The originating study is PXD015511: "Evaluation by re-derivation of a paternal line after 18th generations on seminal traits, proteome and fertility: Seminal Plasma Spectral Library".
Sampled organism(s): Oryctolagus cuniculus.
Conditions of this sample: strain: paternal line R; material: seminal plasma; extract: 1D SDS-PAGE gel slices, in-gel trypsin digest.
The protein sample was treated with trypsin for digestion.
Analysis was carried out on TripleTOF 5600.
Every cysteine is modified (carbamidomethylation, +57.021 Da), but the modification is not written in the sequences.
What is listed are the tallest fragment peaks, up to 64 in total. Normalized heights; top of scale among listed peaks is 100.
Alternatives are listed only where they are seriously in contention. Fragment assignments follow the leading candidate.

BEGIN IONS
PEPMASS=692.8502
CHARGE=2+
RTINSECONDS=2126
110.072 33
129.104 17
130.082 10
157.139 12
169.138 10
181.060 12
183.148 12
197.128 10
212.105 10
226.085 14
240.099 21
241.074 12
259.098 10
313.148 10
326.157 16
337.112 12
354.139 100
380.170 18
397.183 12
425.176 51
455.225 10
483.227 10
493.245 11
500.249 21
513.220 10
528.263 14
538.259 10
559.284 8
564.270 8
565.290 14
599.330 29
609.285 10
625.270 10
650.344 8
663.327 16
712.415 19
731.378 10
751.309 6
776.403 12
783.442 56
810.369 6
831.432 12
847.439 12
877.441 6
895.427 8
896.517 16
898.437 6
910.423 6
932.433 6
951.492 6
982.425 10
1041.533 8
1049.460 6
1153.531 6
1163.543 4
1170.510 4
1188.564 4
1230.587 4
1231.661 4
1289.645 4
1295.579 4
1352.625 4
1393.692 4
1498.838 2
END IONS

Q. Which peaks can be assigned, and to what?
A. y6 = 663.327, y7 +I = 776.403, y8 +A = 847.439, b2 +[-17.0265]-QQ = 240.099, b3 +N = 354.139, b4 +A = 425.176, b5 +L = 538.259, y8-CH4SO = 783.442, b3-NH3 = 337.112, a2 = 212.105, a4 = 397.183

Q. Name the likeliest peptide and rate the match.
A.
* [-17.0265]-QQNALAIVNAGM[+15.9949]R: 95%

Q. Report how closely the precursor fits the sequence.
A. With a calculated m/z of 692.8537, the error comes to -5.1 ppm.

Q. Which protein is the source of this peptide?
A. Aldehyde oxidase 3 (M1ZMP8), residues 432 to 444 (other genes whose proteins hold it: 1).

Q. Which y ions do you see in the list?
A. y6, y7 and y8.

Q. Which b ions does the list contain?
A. b2, b3, b4 and b5.